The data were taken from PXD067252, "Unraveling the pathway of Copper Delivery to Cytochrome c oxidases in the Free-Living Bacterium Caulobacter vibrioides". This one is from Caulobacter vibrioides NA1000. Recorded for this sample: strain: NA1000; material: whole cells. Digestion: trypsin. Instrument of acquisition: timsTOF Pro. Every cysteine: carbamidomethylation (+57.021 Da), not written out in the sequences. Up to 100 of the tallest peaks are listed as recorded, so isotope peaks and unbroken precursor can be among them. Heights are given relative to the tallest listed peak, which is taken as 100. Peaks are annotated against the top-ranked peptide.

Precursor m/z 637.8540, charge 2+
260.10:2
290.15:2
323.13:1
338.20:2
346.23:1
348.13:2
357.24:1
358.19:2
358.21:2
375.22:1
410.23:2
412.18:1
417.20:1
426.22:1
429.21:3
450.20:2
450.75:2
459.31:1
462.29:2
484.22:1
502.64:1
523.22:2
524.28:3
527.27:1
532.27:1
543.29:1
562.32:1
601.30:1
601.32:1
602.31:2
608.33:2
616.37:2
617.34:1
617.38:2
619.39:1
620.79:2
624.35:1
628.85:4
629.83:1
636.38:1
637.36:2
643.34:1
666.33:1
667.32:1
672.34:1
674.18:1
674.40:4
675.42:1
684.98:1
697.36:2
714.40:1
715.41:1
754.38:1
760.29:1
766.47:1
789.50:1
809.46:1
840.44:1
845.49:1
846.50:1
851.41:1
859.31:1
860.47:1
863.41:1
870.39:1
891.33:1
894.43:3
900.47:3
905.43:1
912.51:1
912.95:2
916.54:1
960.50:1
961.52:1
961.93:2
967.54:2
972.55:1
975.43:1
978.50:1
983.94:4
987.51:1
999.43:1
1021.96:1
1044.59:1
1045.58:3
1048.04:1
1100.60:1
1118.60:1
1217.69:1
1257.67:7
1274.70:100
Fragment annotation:
358.19	b3-NH3
358.21	y3-NH3
375.22	b3
450.75	y7^2
524.28	y8^2
543.29	y4-H2O
601.30	b5
628.85	parent-H2O^2
674.40	y5
697.36	b6-NH3
714.40	b6
900.47	b7
987.51	b8
1100.60	b9
1118.60	y9
1274.70	parent
First choice: RAFPELWSLR - fairly high
Mods: none
Monoisotopic mass: 1273.6931 Da
Precursor mass error: +0.2 ppm
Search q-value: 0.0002
Protein: Tryptophan 2,3-dioxygenase (kynA, Q9A4E8)
Precursor neutral mass: 1273.693 Da
Order taken from the database: P4-E5